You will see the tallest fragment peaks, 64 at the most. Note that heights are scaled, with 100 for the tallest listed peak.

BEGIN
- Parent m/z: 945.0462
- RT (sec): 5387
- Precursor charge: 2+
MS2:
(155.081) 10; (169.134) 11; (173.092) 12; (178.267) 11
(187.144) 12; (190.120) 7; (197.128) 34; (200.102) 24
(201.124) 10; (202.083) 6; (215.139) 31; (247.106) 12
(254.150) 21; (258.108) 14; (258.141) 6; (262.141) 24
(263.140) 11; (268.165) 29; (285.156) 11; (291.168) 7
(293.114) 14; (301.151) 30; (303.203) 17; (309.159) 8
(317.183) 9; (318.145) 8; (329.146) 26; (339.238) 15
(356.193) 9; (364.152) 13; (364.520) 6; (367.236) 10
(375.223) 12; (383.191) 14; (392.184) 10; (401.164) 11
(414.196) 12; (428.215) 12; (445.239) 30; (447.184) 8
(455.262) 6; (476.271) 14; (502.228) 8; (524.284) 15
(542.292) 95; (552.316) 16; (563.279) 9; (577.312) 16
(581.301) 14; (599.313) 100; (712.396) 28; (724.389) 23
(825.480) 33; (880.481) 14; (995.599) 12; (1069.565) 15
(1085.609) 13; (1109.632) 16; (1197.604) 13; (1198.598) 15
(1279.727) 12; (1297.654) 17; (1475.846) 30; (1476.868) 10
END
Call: LTAQPVGINAVLLGPPGSGK
Posterior probability: 0.99
Chemical formula: C85H145N23O25
Precursor mass error: -0.2 ppm
Explained intensity: 56%
Cleavages seen: 11 of 19
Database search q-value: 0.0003
Protein: Adenylate kinase (Ak2, A0A1B6F5R1)
Observed mass: 1888.078 Da
Identified fragments: 155.081 [int GP] | 173.092 [int TA] | 187.144 [a2] | 197.128 [b2-H2O] | 202.083 [int GSG] | 215.139 [b2] | 254.150 [int PVG] | 268.165 [b3-H2O] | 285.156 [int GIN] | 291.168 [y3] | 301.151 [int TAQ] | 356.193 [int GINA] | 428.215 [y5-NH3] | 445.239 [y5] | 524.284 [y6-H2O] | 542.292 [y6] | 552.316 [int PVGINA] | 581.301 [y7-H2O] | 599.313 [y7] | 712.396 [y8] | 825.480 [y9] | 995.599 [y11] | 1109.632 [y12] | 1279.727 [y14] | 1475.846 [y16]
Further peaks fit a co-eluting peptide: AGAEYVVESTGVFTTIDK [z=2] - 200.102 [b3] | 262.141 [y2] | 329.146 [b4] | 375.223 [y3] | 476.271 [y4] | 724.389 [y6]

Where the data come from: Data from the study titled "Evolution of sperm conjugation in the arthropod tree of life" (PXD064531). Digestion was done with trypsin. Tandem mass spectra were obtained on Orbitrap Fusion Lumos.